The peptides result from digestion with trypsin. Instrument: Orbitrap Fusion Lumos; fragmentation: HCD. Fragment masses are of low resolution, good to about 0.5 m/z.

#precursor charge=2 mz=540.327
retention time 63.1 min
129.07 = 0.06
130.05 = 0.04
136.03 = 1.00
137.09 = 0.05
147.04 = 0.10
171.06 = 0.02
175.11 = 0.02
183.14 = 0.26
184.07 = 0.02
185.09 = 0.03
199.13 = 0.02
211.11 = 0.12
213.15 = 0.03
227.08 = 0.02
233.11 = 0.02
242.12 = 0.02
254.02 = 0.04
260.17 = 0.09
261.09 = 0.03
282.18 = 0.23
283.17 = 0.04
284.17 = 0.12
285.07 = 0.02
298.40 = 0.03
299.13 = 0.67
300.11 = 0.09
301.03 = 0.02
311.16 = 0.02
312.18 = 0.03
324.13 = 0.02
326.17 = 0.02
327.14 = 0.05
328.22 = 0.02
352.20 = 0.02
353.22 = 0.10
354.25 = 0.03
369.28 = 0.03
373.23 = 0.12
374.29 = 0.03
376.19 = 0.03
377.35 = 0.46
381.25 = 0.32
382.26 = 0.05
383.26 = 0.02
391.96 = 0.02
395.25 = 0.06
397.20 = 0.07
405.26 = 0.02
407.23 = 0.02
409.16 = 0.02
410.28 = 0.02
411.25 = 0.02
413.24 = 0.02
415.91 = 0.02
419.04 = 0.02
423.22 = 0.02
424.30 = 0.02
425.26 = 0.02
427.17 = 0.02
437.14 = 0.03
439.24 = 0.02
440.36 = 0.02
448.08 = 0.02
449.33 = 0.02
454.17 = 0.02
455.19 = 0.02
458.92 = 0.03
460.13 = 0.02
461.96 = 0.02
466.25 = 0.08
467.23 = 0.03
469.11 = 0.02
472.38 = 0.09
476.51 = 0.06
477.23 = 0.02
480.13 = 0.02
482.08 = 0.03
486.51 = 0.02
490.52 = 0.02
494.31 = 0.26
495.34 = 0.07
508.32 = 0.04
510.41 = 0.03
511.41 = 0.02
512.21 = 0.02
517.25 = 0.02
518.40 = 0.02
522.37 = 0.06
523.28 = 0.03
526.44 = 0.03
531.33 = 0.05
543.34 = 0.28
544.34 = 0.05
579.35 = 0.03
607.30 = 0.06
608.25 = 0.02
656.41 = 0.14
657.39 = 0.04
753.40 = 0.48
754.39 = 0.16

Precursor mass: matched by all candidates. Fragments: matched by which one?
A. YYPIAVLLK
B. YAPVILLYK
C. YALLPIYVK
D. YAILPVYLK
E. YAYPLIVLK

A - YYPIAVLLK. Number of matched b and y ions: 12 for A, 6 for B, 5 for C, 6 for D and 7 for E.

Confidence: 99%
Peak identities: 129.07 y1-H2O, 147.04 y1, 242.12 y2-H2O, 260.17 y2, 299.13 a2, 327.14 b2, 373.23 y3, 374.29 y3 M+1, 377.35 y7++, 472.38 y4, 543.34 y5, 544.34 y5 M+1, 656.41 y6, 657.39 y6 M+1, 753.40 y7, 754.39 y7 M+1